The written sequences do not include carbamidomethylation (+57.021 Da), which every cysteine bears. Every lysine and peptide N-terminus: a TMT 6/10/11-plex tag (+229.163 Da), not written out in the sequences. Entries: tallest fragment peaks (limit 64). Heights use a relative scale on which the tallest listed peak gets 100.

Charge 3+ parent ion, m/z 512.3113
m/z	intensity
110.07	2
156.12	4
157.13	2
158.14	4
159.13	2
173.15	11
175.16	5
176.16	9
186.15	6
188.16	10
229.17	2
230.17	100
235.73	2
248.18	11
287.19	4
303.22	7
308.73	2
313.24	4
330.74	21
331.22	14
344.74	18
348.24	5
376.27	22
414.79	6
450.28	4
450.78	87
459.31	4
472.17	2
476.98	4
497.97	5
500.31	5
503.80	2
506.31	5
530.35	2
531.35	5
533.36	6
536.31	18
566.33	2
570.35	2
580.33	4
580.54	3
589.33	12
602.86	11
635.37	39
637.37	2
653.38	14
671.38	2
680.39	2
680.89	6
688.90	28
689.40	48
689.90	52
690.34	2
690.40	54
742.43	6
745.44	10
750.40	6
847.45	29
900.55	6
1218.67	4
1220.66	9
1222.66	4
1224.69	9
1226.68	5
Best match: TKPDVCK (near certain, 99%)
PTMs: only the fixed ones | Molecular formula: C59[13C]12H122N13[15N]3O18S | Cleavages seen: 6 of 6 | Protein: Lysine-specific demethylase 3A (Kdm3a, Q6PCM1) | Species: Mus musculus | Precursor neutral mass: 1533.912 Da | Residues whose order the peaks leave open: none
Ions assigned: whole tag 230.17 | a1 303.22 | b1 331.22 | b2++ 344.74 | y1 376.27 | b4++ 450.78 | b5++ 500.31 | p-H2O+++ 506.31 | y2 536.31 | internal KPD 570.35 | b6++ 580.33 | y6++ 602.86 | y3 635.37 | y4 750.40 | y5 847.45 | b4 900.55

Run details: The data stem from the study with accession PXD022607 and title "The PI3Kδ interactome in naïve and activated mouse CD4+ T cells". The sample analysed here came from Mus musculus. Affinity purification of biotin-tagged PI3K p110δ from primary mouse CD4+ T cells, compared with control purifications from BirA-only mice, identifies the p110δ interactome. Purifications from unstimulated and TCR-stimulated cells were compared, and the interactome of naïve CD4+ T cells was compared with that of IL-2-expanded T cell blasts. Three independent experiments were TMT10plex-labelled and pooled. Sample details: material: CD4+ T cell blasts; extract: streptavidin affinity purification; mixed: p110δ-AviTag vs control pull-down, unstimulated vs TCR-stimulated. Digested with trypsin. Note that the data were acquired on Q Exactive Plus with HCD fragmentation.